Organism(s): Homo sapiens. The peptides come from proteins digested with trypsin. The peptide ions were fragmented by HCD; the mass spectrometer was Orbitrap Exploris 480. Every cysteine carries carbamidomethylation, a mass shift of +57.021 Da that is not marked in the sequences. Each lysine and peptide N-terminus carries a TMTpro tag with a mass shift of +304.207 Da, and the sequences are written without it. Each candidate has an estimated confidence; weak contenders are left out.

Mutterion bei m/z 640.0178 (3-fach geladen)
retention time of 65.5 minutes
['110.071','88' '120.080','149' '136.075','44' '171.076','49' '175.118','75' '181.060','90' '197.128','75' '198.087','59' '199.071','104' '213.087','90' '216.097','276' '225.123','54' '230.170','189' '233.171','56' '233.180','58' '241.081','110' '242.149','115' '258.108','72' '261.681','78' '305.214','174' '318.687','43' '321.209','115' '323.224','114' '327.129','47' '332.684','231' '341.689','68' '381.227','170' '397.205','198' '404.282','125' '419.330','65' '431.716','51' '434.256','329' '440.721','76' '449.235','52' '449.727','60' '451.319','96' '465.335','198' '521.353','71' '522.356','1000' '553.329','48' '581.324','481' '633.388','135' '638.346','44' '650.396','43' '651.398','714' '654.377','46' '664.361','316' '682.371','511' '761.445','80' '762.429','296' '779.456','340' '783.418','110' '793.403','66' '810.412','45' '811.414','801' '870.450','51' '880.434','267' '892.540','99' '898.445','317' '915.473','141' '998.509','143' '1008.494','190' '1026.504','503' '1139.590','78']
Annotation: none
Candidates, best first: none found